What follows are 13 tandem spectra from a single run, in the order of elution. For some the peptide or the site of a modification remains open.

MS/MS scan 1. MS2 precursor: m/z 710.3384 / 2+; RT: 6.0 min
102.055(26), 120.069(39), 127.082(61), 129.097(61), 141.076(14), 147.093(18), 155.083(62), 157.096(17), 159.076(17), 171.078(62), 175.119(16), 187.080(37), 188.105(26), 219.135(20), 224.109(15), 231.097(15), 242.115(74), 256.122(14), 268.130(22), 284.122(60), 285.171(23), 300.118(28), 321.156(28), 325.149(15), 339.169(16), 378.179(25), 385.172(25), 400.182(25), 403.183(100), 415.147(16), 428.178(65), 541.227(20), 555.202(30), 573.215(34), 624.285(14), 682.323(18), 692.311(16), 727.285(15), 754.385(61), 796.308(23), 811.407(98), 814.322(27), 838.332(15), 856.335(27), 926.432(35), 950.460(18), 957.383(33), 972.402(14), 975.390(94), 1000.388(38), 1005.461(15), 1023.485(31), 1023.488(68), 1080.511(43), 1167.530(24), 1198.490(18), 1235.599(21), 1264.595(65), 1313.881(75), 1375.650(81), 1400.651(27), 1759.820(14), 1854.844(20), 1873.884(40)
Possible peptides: no peptide assigned

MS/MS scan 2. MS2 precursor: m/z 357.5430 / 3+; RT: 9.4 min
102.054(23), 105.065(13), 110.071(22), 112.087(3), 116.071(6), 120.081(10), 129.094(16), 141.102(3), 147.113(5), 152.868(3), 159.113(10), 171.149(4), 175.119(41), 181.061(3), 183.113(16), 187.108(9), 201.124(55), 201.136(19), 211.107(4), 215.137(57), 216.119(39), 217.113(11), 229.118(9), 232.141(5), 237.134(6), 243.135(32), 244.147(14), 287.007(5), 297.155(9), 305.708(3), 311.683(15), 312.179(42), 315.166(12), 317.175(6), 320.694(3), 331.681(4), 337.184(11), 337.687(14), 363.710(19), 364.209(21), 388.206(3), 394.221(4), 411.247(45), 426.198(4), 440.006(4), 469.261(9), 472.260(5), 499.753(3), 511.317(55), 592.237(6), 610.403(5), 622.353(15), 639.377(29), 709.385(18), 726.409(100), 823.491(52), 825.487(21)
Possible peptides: unassigned

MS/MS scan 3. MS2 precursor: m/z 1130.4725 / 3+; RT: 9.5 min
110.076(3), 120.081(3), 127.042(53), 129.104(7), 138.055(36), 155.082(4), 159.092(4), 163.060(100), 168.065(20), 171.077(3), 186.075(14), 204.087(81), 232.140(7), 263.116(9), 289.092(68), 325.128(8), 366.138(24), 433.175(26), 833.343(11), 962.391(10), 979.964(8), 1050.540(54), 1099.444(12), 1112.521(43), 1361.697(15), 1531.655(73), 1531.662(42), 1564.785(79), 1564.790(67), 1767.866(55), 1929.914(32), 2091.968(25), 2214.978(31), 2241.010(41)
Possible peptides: no reliable match

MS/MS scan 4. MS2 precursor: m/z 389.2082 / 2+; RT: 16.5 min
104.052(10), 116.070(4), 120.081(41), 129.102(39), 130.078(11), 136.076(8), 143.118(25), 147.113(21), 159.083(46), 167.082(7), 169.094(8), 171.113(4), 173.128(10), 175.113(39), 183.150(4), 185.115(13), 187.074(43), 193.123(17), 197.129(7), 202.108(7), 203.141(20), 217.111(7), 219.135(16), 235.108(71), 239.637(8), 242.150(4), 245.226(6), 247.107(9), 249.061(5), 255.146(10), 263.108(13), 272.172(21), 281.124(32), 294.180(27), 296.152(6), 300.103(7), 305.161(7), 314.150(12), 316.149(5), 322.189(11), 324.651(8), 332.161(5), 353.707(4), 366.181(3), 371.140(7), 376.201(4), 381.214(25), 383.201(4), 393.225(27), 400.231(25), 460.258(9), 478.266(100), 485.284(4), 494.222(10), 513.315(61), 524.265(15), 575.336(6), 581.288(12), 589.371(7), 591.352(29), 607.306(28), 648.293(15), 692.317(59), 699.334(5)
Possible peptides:
- GEIPSFK (80%)
- another sequence or form (20%)
Peaks accounted for:
478.27  y4
187.07  b2
120.08  imm(F)
129.10  y1-18
591.35  y5
294.18  y2
381.21  y3
147.11  y1
314.15  internal PSF-18
460.26  y4-18
239.64  y4^2
332.16  internal PSF

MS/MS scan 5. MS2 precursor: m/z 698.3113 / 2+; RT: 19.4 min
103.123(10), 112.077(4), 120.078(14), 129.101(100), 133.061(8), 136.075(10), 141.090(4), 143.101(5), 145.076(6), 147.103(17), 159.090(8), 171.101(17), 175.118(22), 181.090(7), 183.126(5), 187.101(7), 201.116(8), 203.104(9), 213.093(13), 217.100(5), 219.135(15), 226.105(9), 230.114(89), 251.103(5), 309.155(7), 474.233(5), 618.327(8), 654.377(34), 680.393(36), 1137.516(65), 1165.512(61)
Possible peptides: not identified

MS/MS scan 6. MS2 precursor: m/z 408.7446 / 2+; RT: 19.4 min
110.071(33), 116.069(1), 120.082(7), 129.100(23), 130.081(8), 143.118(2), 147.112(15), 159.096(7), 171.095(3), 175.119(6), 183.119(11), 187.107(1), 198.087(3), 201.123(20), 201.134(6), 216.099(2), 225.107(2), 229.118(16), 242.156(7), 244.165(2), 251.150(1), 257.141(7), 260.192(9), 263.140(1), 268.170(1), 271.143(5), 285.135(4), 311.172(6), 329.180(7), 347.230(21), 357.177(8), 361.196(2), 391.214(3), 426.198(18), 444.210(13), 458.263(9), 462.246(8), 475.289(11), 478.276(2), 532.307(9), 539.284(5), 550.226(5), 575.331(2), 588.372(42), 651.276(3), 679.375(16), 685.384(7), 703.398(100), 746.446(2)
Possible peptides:
- IDLQSIK (98%)
Mods: none
Theoretical neutral mass: 815.4753 Da
Intensity explained: 57%
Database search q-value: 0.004
Peaks accounted for:
703.40  y6
588.37  y5
347.23  y3
201.12  a2
229.12  b2
147.11  y1
444.21  internal DLQS
475.29  y4
458.26  y4-17
357.18  internal DLQ
685.38  y6-18
329.18  internal LQS
311.17  internal LQS-18
539.28  b5-18
198.09  internal QS-18
216.10  internal QS

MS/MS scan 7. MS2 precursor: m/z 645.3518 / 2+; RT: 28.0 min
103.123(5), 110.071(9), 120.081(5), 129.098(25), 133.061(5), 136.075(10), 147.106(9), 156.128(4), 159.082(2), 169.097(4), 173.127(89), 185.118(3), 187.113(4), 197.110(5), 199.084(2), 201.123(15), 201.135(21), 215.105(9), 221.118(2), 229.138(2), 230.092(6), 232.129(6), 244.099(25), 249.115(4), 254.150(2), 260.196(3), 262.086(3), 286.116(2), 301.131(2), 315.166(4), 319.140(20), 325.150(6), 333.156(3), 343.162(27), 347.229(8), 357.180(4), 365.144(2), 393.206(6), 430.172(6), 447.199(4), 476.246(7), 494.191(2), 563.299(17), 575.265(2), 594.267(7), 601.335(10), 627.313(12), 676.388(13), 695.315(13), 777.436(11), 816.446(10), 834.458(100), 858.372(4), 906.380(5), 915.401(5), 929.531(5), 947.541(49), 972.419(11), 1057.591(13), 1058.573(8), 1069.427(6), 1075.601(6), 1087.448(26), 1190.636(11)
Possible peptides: none found

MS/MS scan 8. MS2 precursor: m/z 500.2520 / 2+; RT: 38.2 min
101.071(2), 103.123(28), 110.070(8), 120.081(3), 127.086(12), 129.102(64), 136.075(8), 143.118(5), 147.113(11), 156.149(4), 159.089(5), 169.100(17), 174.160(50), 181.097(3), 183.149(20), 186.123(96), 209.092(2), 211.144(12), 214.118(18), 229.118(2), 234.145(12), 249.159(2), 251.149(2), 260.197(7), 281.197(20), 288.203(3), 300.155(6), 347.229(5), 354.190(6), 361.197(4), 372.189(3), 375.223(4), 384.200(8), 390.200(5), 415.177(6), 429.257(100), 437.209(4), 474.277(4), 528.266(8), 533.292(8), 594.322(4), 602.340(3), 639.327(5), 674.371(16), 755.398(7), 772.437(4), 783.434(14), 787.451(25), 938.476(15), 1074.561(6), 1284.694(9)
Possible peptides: none found

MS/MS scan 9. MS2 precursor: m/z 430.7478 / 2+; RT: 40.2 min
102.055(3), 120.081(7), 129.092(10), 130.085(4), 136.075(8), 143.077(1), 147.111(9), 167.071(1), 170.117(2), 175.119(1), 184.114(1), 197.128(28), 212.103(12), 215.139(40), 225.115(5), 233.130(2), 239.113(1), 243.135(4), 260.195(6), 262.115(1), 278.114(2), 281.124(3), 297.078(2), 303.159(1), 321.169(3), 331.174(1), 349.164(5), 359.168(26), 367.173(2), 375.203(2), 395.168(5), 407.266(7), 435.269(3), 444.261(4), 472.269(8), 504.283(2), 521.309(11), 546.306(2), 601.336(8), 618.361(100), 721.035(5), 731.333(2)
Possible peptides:
- ELPNFLK (85%)
- another sequence or form (15%)
Mods: none
Theoretical neutral mass: 859.4804 Da
Intensity explained: 61%
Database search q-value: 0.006
Peaks accounted for:
618.36  y5
215.14  a2
212.10  internal PN
521.31  y4
147.11  y1
601.34  y5-17
407.27  y3
120.08  imm(F)
260.20  y2
243.14  b2
130.09  y1-17
102.06  a1
504.28  y4-17
375.20  internal NFL

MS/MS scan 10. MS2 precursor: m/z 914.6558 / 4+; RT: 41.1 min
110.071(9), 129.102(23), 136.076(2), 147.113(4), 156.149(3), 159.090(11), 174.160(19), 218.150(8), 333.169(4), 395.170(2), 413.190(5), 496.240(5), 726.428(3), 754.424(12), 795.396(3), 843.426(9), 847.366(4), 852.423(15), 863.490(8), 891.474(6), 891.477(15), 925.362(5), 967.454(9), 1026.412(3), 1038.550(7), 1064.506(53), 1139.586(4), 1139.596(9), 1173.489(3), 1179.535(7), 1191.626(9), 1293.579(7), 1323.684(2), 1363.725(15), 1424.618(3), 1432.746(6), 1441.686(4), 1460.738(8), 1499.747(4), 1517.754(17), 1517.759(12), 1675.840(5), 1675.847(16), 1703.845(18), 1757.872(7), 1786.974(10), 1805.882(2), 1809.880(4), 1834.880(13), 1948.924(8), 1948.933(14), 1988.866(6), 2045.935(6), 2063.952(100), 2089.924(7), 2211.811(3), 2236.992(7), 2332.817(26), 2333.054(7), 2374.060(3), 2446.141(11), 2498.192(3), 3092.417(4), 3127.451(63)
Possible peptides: no reliable match

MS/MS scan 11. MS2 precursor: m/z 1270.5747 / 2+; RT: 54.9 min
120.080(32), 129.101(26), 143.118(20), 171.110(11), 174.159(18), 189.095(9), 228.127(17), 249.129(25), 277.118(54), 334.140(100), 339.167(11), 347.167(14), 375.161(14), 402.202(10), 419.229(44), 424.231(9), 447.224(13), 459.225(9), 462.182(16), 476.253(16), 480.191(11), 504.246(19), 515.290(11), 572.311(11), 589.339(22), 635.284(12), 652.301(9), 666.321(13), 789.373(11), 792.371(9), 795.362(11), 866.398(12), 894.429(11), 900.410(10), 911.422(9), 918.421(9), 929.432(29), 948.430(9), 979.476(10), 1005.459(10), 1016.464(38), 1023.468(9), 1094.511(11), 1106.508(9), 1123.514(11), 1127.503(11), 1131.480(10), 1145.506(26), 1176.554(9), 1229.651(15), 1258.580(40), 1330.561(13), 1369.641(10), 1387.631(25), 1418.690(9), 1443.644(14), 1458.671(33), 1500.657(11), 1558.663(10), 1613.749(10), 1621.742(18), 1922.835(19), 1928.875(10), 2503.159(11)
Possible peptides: unidentified

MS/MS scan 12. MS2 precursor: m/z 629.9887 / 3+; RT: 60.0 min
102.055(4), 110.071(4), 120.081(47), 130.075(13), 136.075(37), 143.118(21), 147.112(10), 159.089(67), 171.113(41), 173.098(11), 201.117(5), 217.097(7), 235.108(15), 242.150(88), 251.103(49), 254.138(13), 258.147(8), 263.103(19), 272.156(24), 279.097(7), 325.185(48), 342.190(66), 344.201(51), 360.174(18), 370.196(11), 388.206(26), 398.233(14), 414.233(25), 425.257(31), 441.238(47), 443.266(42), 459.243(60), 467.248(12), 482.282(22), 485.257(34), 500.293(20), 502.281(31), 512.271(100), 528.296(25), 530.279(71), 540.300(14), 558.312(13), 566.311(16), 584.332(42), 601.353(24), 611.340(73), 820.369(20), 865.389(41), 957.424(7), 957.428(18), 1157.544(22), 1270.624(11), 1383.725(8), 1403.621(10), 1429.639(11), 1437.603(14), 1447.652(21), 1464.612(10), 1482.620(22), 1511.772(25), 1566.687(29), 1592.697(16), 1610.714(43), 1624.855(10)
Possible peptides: no confident match
Part of the spectrum fits: FDLGALLSLHGEASAEEK, charge 3, m/z 629.65; its peaks: y1 147.11, b2 263.10, y8 820.37, y9 957.43, y11 1157.54, y12 1270.62, y15 1511.77, y16 1624.86

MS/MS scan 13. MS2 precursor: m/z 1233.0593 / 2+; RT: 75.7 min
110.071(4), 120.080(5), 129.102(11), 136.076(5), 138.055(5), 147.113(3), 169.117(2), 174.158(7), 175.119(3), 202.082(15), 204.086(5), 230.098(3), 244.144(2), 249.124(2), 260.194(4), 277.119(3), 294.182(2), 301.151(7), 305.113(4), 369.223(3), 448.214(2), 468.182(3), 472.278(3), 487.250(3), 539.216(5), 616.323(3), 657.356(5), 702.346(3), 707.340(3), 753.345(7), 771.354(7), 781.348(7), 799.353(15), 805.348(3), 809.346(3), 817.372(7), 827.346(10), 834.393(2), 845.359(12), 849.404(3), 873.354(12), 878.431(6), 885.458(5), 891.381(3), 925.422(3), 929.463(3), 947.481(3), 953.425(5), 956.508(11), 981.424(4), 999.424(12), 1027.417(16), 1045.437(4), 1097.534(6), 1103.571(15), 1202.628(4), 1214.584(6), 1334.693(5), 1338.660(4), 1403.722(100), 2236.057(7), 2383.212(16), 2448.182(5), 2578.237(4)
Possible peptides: unknown

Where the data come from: Digestion protease: trypsin.